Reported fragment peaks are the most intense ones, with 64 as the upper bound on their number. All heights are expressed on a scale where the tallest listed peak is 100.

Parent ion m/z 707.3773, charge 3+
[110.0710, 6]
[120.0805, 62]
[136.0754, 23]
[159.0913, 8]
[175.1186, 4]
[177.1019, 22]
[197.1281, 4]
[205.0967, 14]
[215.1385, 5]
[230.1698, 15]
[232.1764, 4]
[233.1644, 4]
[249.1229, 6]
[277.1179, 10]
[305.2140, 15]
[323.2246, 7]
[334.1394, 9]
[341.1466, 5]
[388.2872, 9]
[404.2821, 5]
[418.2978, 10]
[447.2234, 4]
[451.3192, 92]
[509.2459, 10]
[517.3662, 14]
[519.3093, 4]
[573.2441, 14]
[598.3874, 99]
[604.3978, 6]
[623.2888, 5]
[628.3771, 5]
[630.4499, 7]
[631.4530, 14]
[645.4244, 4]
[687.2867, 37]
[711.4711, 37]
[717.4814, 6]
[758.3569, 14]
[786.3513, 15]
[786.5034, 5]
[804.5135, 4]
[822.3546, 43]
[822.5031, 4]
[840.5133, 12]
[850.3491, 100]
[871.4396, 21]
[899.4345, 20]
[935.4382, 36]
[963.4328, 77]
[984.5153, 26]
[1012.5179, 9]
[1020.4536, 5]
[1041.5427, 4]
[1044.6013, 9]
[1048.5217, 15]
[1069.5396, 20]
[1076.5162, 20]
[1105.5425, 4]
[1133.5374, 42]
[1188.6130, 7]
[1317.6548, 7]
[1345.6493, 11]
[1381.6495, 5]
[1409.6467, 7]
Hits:
* M[+15.9949]GRPDNYIIGFELFK[+304.2071]	0.65
* MGRP[+15.9949]DNYIIGFELFK[+304.2071]	0.30
From protein: Calpain-6 (Capn6, O35646)
Location: 413-427
Neutral mass: 2119.110 Da
Identified fragments (top candidate):
mz,ion
120.0805,immonium F
136.0754,immonium Y
177.1019,internal GF-CO
205.0967,internal GF
249.1229,internal FE-CO
277.1179,internal FE
305.2140,whole tag
334.1394,internal GFE
447.2234,internal IGFE
451.3192,y1+
509.2459,b5-CH4SO+
573.2441,b5+
598.3874,y2+
623.2888,b6-CH4SO+
687.2867,b6+
711.4711,y3+
786.3513,b7-CH4SO+
822.3546,a7+
822.5031,y4-H2O+
840.5133,y4+
850.3491,b7+
899.4345,b8-CH4SO+
935.4382,a8+
963.4328,b8+
1012.5179,b9-CH4SO+
1044.6013,y6+
1048.5217,a9+
1069.5396,b10-CH4SO+
1076.5162,b9+
1105.5425,a10+
1133.5374,b10+
1345.6493,b12-CH4SO+
1381.6495,a12+
1409.6467,b12+

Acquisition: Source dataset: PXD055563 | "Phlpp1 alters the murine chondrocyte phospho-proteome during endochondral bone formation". Sample: Mus musculus. Experimental condition: material: chondrocytes; extract: total protein (unenriched); fraction: 10. The protease used was trypsin. Measured on Orbitrap Fusion Lumos.